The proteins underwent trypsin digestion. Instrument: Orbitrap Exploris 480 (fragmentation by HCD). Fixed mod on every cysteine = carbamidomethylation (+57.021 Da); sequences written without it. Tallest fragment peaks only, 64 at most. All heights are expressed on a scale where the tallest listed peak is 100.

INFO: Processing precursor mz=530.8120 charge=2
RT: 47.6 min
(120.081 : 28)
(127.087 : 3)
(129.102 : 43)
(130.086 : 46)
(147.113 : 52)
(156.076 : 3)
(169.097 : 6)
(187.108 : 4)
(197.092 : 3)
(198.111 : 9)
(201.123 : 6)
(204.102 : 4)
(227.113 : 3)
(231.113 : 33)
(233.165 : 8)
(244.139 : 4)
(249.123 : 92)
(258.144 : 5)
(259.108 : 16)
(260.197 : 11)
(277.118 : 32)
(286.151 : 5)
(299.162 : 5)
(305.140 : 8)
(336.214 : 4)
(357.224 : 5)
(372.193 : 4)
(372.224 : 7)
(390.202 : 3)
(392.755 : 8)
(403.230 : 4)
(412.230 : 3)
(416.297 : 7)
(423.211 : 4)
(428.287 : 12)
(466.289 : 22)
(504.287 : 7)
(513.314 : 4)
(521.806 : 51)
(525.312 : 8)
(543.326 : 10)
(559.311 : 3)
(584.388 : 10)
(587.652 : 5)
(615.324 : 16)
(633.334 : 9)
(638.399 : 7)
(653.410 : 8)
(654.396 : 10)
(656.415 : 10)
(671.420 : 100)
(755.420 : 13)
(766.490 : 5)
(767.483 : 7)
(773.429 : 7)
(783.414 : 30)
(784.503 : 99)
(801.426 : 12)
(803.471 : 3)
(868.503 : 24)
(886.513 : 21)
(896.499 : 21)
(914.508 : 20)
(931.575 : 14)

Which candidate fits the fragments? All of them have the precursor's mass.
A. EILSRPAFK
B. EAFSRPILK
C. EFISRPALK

Answer: C
The b and y ions that match come to 4 for A, 6 for B and 15 for C.

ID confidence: almost certain
Assigned peaks: y6 (671.420); y7 (784.503); a2 (249.123); y1 (147.113); precursor-H2O²⁺ (521.806); y1-NH3 (130.086); y1-H2O (129.102); b2 (277.118); b7-H2O (783.414); immonium F (120.081); y8²⁺ (466.289); b8-H2O (896.499); a8 (886.513); b8 (914.508); b2-H2O (259.108); b5-H2O (615.324); y8 (931.575); b7 (801.426); y4 (428.287); y2 (260.197); y6-NH3 (654.396); y5 (584.388); b5 (633.334); y7²⁺ (392.755); y6-H2O (653.410); a7 (773.429); y7-NH3 (767.483); int(PA) (169.097); int(IS) (201.123); int(ISR) (357.224); y7-H2O (766.490); b3-H2O (372.193); y6²⁺ (336.214); int(SR) (244.139); b3 (390.202); int(SRPA) (412.230)